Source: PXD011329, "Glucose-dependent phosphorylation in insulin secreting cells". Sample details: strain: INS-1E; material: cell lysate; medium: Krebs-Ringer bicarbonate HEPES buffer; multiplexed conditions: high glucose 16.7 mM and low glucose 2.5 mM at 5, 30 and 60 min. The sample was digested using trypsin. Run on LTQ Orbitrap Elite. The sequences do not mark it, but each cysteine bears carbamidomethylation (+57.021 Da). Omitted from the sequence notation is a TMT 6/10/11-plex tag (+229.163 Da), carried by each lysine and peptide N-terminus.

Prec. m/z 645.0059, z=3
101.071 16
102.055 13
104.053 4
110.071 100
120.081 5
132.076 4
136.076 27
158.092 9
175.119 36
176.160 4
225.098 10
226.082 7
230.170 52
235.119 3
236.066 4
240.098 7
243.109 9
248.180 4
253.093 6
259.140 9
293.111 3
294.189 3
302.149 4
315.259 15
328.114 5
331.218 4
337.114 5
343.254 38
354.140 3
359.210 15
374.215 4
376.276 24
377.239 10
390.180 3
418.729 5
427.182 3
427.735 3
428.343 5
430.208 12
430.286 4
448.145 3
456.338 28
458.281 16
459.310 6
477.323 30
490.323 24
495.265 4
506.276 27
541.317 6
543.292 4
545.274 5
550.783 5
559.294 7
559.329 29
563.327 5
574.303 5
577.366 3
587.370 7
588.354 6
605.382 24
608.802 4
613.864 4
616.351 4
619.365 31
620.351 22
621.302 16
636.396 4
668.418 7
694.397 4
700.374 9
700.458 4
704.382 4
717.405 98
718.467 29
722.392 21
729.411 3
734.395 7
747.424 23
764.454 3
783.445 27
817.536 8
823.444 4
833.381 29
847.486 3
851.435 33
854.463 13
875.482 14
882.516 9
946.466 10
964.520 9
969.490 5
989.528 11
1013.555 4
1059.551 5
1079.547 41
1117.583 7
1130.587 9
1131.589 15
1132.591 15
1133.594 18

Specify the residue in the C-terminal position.
That is arginine (R).

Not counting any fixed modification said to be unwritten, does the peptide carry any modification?
The answer is no.

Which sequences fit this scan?
EVTYELDHPGFQIR
Conf.: high

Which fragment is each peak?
{"Imm-H": 110.071, "y6": 717.405, "tag ion": 230.170, "b7": 1079.547, "y1": 175.119, "b5": 851.435, "b3": 559.329, "Imm-Y": 136.076, "y5": 620.351, "b4": 722.392, "b2": 458.281, "Imm-Q": 101.071, "b1": 359.210, "Imm-E": 102.055, "y7": 854.463, "int PGFQ": 430.208, "b6": 964.520, "y6-NH3": 700.374, "y1-NH3": 158.092, "b3-H2O": 541.317, "y8": 969.490, "Imm-F": 120.081, "y4": 563.327, "b4-H2O": 704.382, "a5": 823.444, "a2": 430.286, "a1": 331.218, "int PGF": 302.149, "int PGFQI": 543.292, "a4": 694.397, "b8^2": 608.802, "y7^2": 427.735}